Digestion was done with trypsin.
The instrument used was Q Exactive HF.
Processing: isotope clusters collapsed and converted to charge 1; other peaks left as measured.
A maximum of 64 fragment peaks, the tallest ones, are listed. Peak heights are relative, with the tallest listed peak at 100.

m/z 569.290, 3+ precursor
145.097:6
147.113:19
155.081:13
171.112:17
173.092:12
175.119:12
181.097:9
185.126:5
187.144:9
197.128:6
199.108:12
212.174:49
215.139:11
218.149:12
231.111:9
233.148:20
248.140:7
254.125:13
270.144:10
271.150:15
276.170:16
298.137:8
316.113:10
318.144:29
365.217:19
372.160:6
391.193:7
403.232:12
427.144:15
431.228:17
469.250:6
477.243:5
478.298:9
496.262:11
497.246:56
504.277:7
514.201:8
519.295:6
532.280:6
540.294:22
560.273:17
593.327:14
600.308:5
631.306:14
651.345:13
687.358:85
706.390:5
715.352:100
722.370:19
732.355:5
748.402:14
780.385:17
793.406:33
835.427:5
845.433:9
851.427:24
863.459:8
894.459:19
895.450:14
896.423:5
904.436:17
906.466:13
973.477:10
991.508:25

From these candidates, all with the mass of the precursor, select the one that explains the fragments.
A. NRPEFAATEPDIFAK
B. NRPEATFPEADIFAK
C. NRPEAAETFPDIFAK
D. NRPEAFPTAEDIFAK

Candidate D. How many b and y ions match? 11 for A, 9 for B, 8 for C and 14 for D.

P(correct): 99%
Labelled peaks: {"y1": 147.113, "y2": 218.149, "y3": 365.217, "y4": 478.298, "y5": 593.327, "y6": 722.370, "y7": 793.406, "y8": 894.459, "y9": 991.508, "y9(2+)": 496.262, "b2": 271.150, "b4": 497.246, "b6": 715.352, "b14(2+)": 780.385, "b2-NH3": 254.125, "b8-H2O": 895.450, "b8-NH3": 896.423, "a4": 469.250, "a6": 687.358, "internal PTA": 270.144, "internal PEA": 298.137, "internal AED": 316.113}